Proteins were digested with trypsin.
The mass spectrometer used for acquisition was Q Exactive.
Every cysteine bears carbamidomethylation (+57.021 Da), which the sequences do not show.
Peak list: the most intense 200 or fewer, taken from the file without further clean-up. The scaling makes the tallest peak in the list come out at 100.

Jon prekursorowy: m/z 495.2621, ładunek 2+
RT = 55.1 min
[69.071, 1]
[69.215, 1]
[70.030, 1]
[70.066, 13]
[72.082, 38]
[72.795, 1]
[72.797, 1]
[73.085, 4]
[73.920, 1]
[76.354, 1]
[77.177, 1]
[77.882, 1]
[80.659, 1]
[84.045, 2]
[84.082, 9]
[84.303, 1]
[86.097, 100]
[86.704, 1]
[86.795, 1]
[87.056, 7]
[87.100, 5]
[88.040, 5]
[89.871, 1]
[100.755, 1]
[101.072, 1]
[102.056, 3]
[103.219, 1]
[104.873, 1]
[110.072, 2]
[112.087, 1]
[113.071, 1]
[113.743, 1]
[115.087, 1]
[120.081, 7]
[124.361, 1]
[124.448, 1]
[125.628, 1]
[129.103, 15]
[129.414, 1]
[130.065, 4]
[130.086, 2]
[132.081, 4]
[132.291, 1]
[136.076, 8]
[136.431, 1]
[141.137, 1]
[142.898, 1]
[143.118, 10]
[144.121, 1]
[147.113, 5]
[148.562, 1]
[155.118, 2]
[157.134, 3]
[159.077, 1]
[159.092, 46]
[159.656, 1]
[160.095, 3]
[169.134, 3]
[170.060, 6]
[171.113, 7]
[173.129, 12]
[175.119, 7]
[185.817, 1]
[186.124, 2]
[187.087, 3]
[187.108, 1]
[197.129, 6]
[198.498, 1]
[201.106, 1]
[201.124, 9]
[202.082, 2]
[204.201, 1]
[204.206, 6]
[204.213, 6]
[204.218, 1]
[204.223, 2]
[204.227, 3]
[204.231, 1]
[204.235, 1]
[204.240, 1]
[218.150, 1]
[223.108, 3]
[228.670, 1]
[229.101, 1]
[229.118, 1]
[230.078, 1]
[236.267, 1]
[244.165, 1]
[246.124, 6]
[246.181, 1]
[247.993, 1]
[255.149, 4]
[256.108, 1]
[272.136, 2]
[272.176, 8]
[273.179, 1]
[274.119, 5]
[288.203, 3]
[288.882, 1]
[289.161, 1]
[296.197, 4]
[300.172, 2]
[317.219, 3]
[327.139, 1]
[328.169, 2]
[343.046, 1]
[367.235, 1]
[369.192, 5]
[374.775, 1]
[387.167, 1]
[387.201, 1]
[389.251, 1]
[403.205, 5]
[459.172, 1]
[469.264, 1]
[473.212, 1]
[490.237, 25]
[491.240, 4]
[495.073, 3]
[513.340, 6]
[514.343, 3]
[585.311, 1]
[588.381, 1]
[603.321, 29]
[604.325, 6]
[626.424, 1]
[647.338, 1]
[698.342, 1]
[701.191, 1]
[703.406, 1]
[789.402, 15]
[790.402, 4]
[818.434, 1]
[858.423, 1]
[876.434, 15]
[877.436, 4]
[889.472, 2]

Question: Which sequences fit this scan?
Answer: ISWLSNNR, almost certain, 99%

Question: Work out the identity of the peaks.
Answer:
Imm-L/I 86.097
Imm-W 159.092
y_5 603.321
y_4 490.237
y_6 789.402
y_7 876.434
a_2 173.129
b_2 201.124
int. WL-CO 272.176
Imm-N 87.056
y_1 175.119
int. SW-CO 246.124
y_5 M+1 604.325
y_3 403.205
int. SW 274.119
b_3-H2O 369.192
y_7 M+1 877.436
y_4 M+1 491.240
y_6 M+1 790.402
Imm-W M+1 160.095
int. WL 300.172
y_2-NH3 272.136
int. SN 202.082
b_3 387.201
y_7-H2O 858.423
int. SW-H2O 256.108
y_4-NH3 473.212
Imm-R-NH3 112.087
y_5-H2O 585.311
y_2 289.161
int. WL-CO M+1 273.179

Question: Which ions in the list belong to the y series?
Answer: y1, y2, y3, y4, y5, y6 and y7.

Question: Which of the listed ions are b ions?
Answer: b2 and b3.

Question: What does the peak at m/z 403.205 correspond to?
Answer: mz=403.205; ion=y_3; description=the last 3 residues (NNR), charge 1+